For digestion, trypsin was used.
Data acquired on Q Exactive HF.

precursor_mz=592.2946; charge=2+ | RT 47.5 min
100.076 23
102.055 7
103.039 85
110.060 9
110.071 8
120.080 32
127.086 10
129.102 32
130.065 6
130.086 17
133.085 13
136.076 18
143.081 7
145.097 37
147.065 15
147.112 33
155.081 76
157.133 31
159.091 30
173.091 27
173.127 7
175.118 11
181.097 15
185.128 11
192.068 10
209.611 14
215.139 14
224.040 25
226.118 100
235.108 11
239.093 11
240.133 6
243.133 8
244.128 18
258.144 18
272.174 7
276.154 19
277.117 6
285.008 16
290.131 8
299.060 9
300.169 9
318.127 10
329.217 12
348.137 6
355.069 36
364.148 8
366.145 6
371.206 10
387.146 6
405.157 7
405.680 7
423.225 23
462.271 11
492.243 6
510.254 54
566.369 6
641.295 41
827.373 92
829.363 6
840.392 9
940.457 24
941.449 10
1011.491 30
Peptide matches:
#1 ATAIWMSFEK [almost certain]
Modified residues: none
Elemental formula: C55H82N12O15S
Calculated mass: 1182.5743 Da
Precursor mass error: +0.3 ppm
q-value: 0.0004
Matched peaks:
| m/z | ion |
|---|---|
| 102.06 | Imm-E |
| 120.08 | Imm-F |
| 129.10 | y1-H2O |
| 130.09 | y1-NH3 |
| 145.10 | a2 |
| 147.11 | y1 |
| 155.08 | b2-H2O |
| 157.13 | int(AI-CO) |
| 159.09 | Imm-W |
| 173.09 | b2 |
| 185.13 | int(AI) |
| 226.12 | b3-H2O |
| 235.11 | int(SF) |
| 244.13 | b3 |
| 258.14 | y2-H2O |
| 272.17 | int(IW-CO) |
| 276.15 | y2 |
| 277.12 | int(FE) |
| 290.13 | int(WM-CO) |
| 300.17 | int(IW) |
| 318.13 | int(WM) |
| 348.14 | int(MSF-H2O) |
| 364.15 | int(SFE) |
| 366.15 | int(MSF) |
| 371.21 | int(AIW) |
| 387.15 | int(WMS-H2O) |
| 405.16 | int(WMS) |
| 405.68 | y6-NH3 2+ |
| 423.23 | y3 |
| 492.24 | y4-H2O |
| 510.25 | y4 |
| 641.30 | y5 |
| 827.37 | y6 |
| 940.46 | y7 |
| 1011.49 | y8 |